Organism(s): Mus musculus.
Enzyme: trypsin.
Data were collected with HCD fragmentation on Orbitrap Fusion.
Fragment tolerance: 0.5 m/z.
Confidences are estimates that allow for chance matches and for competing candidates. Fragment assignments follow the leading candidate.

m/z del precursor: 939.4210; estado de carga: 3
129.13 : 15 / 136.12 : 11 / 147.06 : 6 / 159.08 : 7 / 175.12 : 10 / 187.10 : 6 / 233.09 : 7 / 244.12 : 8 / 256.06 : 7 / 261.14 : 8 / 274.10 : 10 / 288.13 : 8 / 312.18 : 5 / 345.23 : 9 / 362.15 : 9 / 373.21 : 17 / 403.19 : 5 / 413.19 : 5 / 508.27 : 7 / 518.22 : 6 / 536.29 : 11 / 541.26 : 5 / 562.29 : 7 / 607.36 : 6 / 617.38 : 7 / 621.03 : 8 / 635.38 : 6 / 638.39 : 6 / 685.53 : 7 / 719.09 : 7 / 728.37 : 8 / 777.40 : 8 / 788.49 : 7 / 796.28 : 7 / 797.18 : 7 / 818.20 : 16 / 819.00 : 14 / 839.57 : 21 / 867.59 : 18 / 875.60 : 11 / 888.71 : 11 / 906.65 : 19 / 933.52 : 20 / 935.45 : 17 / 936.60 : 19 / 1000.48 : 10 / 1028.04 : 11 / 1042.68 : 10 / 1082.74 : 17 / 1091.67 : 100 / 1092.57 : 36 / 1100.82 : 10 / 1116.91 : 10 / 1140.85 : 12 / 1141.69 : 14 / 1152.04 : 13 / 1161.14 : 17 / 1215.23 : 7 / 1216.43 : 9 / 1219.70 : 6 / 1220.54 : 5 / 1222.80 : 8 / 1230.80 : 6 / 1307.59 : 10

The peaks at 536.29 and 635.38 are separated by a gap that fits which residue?
Observed 99.09, residue mass 99.07, matched to valine (V).

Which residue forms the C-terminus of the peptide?
K, that is, lysine.

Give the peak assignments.
y1-H2O = 129.13 | immonium Y = 136.12 | y1 = 147.06 | b2 = 159.08 | b3-H2O = 256.06 | b3 = 274.10 | a4 = 345.23 | b4 = 373.21 | a5 = 508.27 | b5-H2O = 518.22 | b5 = 536.29 | y4 = 541.26 | a6 = 607.36 | b6-H2O = 617.38 | b6 = 635.38 | y12++ = 719.09 | y19+++ = 728.37 | y15++ = 867.59 | precursor-H2O+++ = 933.52 | y19-H2O++ = 1082.74 | y19++ = 1091.67 | y21++ = 1222.80 | y11 = 1307.59

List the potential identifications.
1. GTDVYVPYTSPSLESCDEGFQHQEK	almost certain, 99%

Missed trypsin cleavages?
No, none.